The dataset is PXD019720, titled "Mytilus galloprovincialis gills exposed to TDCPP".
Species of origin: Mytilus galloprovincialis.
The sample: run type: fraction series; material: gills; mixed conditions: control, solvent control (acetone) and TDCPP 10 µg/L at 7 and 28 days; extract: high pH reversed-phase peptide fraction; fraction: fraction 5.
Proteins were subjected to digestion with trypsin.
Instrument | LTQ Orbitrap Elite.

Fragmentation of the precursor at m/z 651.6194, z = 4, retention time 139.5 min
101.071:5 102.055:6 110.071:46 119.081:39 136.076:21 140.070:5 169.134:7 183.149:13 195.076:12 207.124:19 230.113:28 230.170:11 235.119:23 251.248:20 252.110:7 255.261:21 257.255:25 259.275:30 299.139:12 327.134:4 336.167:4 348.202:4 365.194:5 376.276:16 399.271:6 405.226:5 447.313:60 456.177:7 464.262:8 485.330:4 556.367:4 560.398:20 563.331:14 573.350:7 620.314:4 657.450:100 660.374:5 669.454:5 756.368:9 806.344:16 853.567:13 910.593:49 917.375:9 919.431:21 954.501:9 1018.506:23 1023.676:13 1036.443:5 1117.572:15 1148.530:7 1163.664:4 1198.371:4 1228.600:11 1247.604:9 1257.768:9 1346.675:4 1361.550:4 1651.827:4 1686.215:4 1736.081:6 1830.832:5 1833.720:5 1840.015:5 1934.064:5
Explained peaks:
376.276,y1
447.313,y2
560.398,y3
657.450,y4
853.567,y6
910.593,y7
1023.676,y8
230.113,b2
1148.530,b9
1247.604,b10
1346.675,b11
207.124,internal PH-28
235.119,internal PH
252.110,internal HN
299.139,internal YY-28
327.134,internal YY
348.202,internal PHI
365.194,internal HNI
405.226,internal PHIG
456.177,internal YYE
464.262,internal VHNI
101.071,imm. Q
102.055,imm. E
110.071,imm. H
136.076,imm. Y
230.170,whole tag
Best match: TQYYEVHNIVVPHIGPVPIAK[TMT6plex], 99%
Modifications: a TMT 6/10/11-plex tag on K21 | Explained intensity: 56% | Cleavages seen: 11 of 20 | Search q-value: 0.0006